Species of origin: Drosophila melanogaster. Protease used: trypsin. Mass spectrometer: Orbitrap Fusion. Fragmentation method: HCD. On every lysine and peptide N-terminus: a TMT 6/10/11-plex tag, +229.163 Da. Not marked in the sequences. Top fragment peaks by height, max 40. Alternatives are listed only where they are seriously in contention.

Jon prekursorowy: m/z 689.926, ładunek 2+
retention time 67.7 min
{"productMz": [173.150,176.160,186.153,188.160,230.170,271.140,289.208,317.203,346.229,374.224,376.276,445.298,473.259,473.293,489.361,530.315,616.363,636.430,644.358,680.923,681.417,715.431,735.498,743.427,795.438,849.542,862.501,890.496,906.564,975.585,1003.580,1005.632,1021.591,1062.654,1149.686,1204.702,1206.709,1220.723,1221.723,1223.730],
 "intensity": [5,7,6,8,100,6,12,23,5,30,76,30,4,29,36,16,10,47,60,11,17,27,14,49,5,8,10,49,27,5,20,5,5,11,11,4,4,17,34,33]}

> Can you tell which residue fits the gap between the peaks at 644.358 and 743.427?
The separation is 99.069, consistent with valine (V) at residue mass 99.068.

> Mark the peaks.
ion	m/z
y1 +K	376.276
y2 +I	489.361
y3 +F	636.430
y4 +V	735.498
y5 +N	849.542
y6 +G	906.564
y7 +V	1005.632
y8 +G	1062.654
b1 +S	317.203
b2 +G	374.224
b3 +V	473.293
b4 +G	530.315
b5 +N	644.358
b6 +V	743.427
b7 +F	890.496
b8 +I	1003.580
a1	289.208
a2	346.229
a3	445.298
a5	616.363
a6	715.431
a7	862.501
a8	975.585
precursor-H2O²⁺	680.923
precursor-NH3²⁺	681.417
internal VGN	271.140
intact tag	230.170

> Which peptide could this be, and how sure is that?
- SGVGNVFIK, 99%